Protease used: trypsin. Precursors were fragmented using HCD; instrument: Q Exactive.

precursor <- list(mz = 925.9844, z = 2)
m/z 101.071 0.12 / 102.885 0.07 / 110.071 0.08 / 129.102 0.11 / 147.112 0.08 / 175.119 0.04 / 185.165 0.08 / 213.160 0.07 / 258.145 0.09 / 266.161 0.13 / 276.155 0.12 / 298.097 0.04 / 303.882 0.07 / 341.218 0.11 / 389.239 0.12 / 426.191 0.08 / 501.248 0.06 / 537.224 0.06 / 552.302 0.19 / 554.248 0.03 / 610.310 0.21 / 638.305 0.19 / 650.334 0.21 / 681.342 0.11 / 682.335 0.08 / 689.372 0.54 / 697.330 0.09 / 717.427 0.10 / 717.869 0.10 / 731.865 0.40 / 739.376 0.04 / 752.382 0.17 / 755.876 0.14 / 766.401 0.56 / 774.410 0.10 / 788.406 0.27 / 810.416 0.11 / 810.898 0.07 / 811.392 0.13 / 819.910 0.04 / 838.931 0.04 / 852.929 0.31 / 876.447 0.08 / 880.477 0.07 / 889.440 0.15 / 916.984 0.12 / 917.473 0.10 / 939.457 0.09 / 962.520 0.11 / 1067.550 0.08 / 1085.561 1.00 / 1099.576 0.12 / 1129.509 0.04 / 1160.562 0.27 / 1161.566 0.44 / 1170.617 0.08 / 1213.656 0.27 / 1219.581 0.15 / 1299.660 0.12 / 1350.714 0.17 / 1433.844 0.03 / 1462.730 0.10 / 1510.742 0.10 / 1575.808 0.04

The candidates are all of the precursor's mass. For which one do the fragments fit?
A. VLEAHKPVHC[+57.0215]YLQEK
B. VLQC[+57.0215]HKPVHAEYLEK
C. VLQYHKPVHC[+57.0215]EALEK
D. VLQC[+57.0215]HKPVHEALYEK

Select B (VLQC[+57.0215]HKPVHAEYLEK). b and y ions with a match: 8 for A, 29 for B, 14 for C and 24 for D.

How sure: 99%
Interpreted peaks: imm. Q = 101.071; imm. H = 110.071; y(1)-H2O = 129.102; y(1) = 147.112; a(2) = 185.165; b(2) = 213.160; y(2)-H2O = 258.145; HK internal = 266.161; y(2) = 276.155; C[+57.0215]H internal = 298.097; b(3) = 341.218; y(3) = 389.239; C[+57.0215]HK internal = 426.191; b(4) = 501.248; y(4) = 552.302; QC[+57.0215]HK internal = 554.248; a(5) = 610.310; b(5) = 638.305; b(11)(2+) = 650.334; y(5) = 681.342; PVHAEY internal = 697.330; b(12)(2+) = 731.865; y(6) = 752.382; y(12)(2+) = 755.876; b(6) = 766.401; b(13)(2+) = 788.406; y(13)-H2O(2+) = 810.898; y(13)-NH3(2+) = 811.392; y(13)(2+) = 819.910; b(14)(2+) = 852.929; y(14)(2+) = 876.447; y(7) = 889.440; precursor-H2O(2+) = 916.984; precursor-NH3(2+) = 917.473; b(8) = 962.520; y(9)-H2O = 1067.550; y(9) = 1085.561; b(9) = 1099.576; b(10) = 1170.617; y(10) = 1213.656; b(11) = 1299.660; y(11) = 1350.714; b(12) = 1462.730; y(12) = 1510.742; b(13) = 1575.808